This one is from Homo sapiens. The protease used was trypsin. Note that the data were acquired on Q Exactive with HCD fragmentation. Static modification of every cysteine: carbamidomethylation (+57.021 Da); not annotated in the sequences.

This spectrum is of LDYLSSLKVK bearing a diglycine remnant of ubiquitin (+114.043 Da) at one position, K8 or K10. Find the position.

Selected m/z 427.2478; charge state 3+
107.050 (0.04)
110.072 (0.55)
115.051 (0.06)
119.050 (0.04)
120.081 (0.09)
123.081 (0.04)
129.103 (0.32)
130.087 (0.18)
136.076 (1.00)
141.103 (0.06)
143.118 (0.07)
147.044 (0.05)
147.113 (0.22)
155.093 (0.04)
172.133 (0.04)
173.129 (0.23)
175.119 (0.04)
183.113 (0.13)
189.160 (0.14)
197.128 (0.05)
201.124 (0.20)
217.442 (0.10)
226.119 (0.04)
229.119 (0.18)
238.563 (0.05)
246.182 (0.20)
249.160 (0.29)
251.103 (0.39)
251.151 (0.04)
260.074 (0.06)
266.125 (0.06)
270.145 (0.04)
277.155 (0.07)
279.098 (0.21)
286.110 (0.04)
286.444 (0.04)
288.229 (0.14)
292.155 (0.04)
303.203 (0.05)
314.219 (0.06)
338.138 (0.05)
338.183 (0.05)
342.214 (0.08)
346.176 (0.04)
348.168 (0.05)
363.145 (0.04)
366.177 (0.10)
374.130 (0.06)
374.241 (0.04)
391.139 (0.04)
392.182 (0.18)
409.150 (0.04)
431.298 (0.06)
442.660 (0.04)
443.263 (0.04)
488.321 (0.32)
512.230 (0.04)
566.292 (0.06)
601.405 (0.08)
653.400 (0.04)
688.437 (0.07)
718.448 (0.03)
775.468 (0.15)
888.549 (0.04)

With the modification at K8, the peptide reads LDYLSSLK[GG]VK. K8 accounts for y1 at 147.113 and y2 at 246.182, which K10 cannot do.

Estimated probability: 0.99
Peak identities:
  136.076 immonium Y
  488.321 y3
  129.103 y1-H2O
  147.113 y1
  201.124 a2
  246.182 y2
  392.182 b3
  229.119 b2
  130.087 y1-NH3
  775.468 y6
  601.405 y4
  688.437 y5
  888.549 y7
  443.263 int SLK[GG]